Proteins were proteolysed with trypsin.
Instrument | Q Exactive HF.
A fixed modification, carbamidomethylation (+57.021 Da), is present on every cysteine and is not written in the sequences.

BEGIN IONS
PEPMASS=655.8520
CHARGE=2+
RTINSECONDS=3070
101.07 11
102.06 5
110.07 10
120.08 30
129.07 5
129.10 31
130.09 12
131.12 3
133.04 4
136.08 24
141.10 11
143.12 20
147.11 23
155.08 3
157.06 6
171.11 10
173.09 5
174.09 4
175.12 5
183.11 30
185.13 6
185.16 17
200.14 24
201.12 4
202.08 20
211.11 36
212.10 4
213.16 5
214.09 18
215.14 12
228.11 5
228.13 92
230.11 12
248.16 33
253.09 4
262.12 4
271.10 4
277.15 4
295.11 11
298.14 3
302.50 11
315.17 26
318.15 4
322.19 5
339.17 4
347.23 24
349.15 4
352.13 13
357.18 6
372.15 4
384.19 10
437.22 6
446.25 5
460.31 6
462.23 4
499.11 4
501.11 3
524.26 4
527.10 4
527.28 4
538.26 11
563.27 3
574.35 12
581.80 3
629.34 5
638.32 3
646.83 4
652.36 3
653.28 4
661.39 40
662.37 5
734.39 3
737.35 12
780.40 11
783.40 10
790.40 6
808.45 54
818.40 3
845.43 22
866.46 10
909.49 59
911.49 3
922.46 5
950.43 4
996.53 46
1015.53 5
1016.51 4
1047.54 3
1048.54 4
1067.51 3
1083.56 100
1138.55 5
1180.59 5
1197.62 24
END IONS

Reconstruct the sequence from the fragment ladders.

A precursor at m/z 655.8520 with charge 2+ means a neutral mass of 1309.689 Da.

Start at 19.018 (water plus a proton) and follow the y series from the C-terminus:
y1 147.11: +128.09 = K
y2 248.16: +101.05 = T
y3 347.23: +99.07 = V
y4 460.31: +113.08 = L/I
y5 574.35: +114.04 = N
y6 661.39: +87.04 = S
y7 808.45: +147.06 = F
y8 909.49: +101.04 = T
y9 996.53: +87.04 = S
y10 1083.56: +87.03 = S
y11 1197.62: +114.06 = N
Taking the last y ion from MH+ leaves 113.08 = L/I

Stepping through the b ions from the N-terminus, beginning from a proton (1.007):
b2 228.13: +227.12 = maybe A + R, or L/I + N, or Q + V; order not shown
b3 315.17: +87.04 = S
b ion 737.35: +422.18 = a gap, not read here

Spectrum assigned to INSSTFSNIVTK (calc. 1309.688 Da). The ladders do not distinguish L from I.

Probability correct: 99%
Interpreted peaks:
  120.08 immonium F
  129.10 y1-H2O
  130.09 y1-NH3
  147.11 y1
  174.09 internal NS-CO
  183.11 internal VT-H2O
  185.16 internal IV-CO
  200.14 a2
  201.12 internal VT
  202.08 internal NS
  211.11 b2-NH3
  213.16 internal IV
  228.13 b2
  248.16 y2
  298.14 b3-NH3
  315.17 b3
  347.23 y3
  349.15 internal FSN
  384.19 b4-H2O
  446.25 y8-H2O^2
  460.31 y4
  462.23 internal FSNI
  574.35 y5
  661.39 y6
  737.35 b7
  808.45 y7
  909.49 y8
  996.53 y9
  1083.56 y10
  1197.62 y11